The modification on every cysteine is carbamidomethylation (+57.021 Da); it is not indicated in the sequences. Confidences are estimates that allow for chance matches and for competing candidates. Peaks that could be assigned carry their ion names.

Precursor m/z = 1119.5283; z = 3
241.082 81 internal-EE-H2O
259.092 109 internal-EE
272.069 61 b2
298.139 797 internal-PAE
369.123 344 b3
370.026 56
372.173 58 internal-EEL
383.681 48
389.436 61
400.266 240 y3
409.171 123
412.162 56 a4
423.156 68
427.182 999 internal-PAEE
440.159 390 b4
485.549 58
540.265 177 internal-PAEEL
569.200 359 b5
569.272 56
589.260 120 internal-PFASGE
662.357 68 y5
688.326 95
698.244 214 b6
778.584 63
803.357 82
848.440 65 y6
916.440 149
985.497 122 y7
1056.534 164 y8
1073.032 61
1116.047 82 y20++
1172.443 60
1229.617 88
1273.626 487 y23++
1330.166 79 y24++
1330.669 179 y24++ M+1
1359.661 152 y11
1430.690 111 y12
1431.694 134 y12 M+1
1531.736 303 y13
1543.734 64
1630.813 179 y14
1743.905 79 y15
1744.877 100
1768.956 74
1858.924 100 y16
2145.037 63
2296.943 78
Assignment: [Gln->pyro-Glu]-QCPAEELPFASGEVDLVTAMTAAHWFDRPK
Estimated confidence: 99%
Chemical formula: C150H222N38O46S2
Bonds covered: 18 of 29
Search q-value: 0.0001
Protein match: Si:ch211-93g23.2 (LOC115576828, A0A671Y8Z8)
Protein positions: 91-120
Organism: Sparus aurata
Precursor neutral mass: 3355.563 Da

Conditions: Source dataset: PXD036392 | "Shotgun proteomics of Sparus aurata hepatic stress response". The sample originates from Sparus aurata. Liver proteins extracted in urea/thiourea/CHAPS, cleaned up, SP3 digestion with Trypsin/LysC; 500 ng peptides on nanoLC (50 cm C18 EASY-Spray) coupled to Q Exactive, positive-mode DDA top-10 HCD, label-free. The proteins were cleaved with trypsin. The measurements were made on Q Exactive.